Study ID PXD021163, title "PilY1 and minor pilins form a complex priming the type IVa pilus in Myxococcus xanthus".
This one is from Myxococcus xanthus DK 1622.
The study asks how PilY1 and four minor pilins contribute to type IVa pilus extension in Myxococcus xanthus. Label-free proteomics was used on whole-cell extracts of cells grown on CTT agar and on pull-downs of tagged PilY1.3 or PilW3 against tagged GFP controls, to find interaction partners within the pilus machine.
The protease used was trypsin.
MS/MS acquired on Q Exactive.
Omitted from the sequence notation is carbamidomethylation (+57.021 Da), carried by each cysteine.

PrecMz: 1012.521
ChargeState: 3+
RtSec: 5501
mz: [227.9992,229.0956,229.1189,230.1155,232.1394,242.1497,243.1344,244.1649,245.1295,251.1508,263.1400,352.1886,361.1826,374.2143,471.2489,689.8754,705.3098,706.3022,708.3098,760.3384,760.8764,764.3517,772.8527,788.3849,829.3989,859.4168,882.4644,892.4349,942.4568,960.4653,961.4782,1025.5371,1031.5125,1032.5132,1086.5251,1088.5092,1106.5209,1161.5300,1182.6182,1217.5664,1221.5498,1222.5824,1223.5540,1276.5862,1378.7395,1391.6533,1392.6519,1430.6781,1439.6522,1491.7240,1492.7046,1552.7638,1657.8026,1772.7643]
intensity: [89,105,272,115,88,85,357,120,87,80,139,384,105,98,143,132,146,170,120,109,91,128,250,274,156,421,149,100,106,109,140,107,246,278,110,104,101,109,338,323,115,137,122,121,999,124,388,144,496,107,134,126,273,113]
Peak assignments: {"882.46": "y8", "1182.62": "y12", "1378.74": "y14 +PV", "689.88": "y14++", "760.34": "b7", "859.42": "b8 +V", "960.47": "b9 +T", "1088.51": "b10 +Q", "1217.57": "b11 +E", "1430.68": "b13 +VN", "772.85": "b14++ +N", "1657.80": "b15 +L", "829.40": "b15++", "942.46": "b9-H2O", "764.35": "b14-NH3++", "230.12": "internal GTA"}
Best hit: ASYLHGMVTQEVNNLPVGTAAYAAMVTVK, probability 0.90
Calculated mass: 3034.5256 Da; Backbone bonds with an ion: 10 of 28; Protein's organism: Myxococcus xanthus; Precursor neutral mass: 3034.541 Da; Order taken from the database: A1-M7, V12-N13, P16-V17, G18-A21, Y22-K29